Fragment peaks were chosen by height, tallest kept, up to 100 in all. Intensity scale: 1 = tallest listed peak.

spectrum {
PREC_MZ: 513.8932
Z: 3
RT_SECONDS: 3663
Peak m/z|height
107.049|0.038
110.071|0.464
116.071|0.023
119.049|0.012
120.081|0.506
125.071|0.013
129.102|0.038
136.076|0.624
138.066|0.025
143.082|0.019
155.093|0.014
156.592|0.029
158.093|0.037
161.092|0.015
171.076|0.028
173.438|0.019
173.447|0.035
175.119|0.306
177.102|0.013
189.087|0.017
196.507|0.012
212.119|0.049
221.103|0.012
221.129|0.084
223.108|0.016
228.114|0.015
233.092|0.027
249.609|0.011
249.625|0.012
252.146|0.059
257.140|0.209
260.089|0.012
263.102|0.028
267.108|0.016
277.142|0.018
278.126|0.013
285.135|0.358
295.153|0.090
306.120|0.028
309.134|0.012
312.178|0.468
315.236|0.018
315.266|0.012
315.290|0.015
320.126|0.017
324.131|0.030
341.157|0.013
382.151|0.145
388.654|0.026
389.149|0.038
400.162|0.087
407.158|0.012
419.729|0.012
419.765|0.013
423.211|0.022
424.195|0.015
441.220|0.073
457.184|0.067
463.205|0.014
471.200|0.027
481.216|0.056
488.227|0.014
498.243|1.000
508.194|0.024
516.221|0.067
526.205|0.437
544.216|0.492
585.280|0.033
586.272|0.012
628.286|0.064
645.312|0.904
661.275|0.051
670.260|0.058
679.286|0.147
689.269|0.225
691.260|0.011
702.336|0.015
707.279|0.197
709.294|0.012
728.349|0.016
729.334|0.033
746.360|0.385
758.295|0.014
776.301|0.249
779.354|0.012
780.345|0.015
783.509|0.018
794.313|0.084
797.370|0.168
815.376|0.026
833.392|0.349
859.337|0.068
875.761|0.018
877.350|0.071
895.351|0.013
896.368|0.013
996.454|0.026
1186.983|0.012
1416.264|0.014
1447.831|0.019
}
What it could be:
- HFDGSYSTFGEHR | secure
Modified residues: none
Formula: C68H90N20O22
Error: +2.5 ppm
Bonds covered: 11 of 12
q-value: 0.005
Protein's organism: Bos taurus
Observed mass: 1538.658 Da
Stretches of unproven order: H1-F2
Fragment ions:
  110.07 immonium H
  120.08 immonium F
  136.08 immonium Y
  156.59 y_2^2
  158.09 y_1-NH3
  161.09 int ST-CO
  171.08 int ST-H2O
  175.12 y_1
  189.09 int ST
  249.63 y_4^2
  257.14 a_2
  260.09 int DGS
  263.10 int FD
  267.11 int EH
  285.14 b_2
  295.15 y_2-NH3
  306.12 int GEH-H2O
  312.18 y_2
  320.13 int FDG
  324.13 int GEH
  382.15 b_3-H2O
  388.65 b_7-H2O^2
  400.16 b_3
  407.16 int FDGS
  423.21 y_3-H2O
  424.20 y_3-NH3
  441.22 y_3
  457.18 b_4
  471.20 int FGEH
  481.22 y_4-NH3
  498.24 y_4
  516.22 a_5
  526.21 b_5-H2O
  544.22 b_5
  628.29 y_5-NH3
  645.31 y_5
  679.29 a_6
  689.27 b_6-H2O
  707.28 b_6
  728.35 y_6-H2O
  729.33 y_6-NH3
  746.36 y_6
  776.30 b_7-H2O
  794.31 b_7
  815.38 y_7-H2O
  833.39 y_7
  877.35 b_8-H2O
  895.35 b_8
  996.45 y_8

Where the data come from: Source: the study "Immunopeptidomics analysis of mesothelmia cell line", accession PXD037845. Species sampled: Homo sapiens. The peptides under study were measured in the absence of a protease digestion step. The instrument used was Orbitrap Fusion.